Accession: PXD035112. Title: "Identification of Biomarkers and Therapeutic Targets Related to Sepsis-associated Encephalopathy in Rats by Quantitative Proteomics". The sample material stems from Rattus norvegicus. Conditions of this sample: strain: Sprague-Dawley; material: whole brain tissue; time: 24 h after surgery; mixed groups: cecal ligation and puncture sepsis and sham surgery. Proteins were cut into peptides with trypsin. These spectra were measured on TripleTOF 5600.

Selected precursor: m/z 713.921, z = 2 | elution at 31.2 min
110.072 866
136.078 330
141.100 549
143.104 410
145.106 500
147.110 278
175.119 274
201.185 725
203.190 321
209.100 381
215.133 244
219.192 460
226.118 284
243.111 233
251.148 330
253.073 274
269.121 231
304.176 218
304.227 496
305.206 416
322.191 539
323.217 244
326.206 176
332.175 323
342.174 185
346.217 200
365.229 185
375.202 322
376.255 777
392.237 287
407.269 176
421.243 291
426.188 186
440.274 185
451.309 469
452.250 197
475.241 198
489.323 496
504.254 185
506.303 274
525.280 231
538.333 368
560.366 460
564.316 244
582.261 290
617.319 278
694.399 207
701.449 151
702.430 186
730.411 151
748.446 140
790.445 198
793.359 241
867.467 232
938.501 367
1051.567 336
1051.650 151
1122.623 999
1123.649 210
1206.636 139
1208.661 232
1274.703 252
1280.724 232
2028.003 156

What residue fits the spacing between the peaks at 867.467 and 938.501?
The residue mass of alanine (A) is 71.037, which matches the gap of 71.034.

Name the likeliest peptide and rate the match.
1) [iTRAQ8plex]-ALAHLLEAER, near certain, 99%

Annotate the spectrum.
110.072	immonium H
175.119	y1
375.202	y3
376.255	b1
560.366	b3
617.319	y5
730.411	y6
867.467	y7
938.501	y8

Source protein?
ProSAAS (Pcsk1n, Q9QXU9), residues 78 to 87.

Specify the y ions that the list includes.
y1, y3, y5, y6, y7 and y8.

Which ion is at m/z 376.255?
The peak at m/z 376.255 is the ion b1, which here means the first residue (A), charge 1+.